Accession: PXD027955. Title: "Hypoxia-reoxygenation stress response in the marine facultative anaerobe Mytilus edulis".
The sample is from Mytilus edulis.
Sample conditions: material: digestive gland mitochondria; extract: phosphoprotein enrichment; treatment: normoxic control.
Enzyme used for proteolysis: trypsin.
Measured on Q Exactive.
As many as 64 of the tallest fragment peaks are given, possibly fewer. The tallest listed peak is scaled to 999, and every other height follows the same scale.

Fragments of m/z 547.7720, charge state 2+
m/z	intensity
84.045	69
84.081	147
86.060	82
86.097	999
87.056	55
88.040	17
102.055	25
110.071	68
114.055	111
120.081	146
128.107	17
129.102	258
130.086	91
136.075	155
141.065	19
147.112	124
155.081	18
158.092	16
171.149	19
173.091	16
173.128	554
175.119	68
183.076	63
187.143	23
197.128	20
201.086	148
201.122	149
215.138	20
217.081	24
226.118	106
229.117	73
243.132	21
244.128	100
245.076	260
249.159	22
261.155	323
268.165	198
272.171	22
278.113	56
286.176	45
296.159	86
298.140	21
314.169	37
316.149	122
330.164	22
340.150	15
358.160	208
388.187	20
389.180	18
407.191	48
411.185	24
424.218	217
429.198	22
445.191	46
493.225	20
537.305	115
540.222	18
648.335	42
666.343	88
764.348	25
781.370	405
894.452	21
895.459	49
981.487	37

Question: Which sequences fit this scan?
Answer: {"(ac)-ASLDELYNK": "secure, 99%"}

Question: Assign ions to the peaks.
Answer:
84.05  imm(E-H2O)
84.08  imm(K-NH3)
86.06  a1
86.10  imm(L/I)
87.06  imm(N)
88.04  imm(D)
102.06  imm(E)
114.06  b1
129.10  y1-H2O
130.09  y1-NH3
136.08  imm(Y)
147.11  y1
173.09  a2
173.13  internal SL-CO
183.08  b2-H2O
201.09  b2
201.12  internal SL
215.14  internal EL-CO
217.08  internal DE-CO
229.12  internal LD
243.13  internal EL
244.13  y2-NH3
245.08  internal DE
261.16  y2
278.11  internal YN
286.18  a3
296.16  b3-H2O
298.14  internal SLD-H2O
314.17  b3
316.15  internal SLD
340.15  internal LDE-H2O
358.16  internal LDE
407.19  y3-NH3
411.19  b4-H2O
424.22  y3
429.20  b4
445.19  internal SLDE
537.31  y4
540.22  b5-H2O
648.34  y5-H2O
666.34  y5
764.35  y6-NH3
781.37  y6
894.45  y7
981.49  y8

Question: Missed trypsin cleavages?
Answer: Count: 0.

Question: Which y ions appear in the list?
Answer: y1, y2, y3, y4, y5, y6, y7 and y8.

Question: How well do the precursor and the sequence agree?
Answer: Error +0.3 ppm vs. calculated m/z 547.7719.

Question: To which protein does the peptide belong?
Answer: E2.7.3.3 (MEDL_52161, A0A8S3U7C5), residues 2 to 10.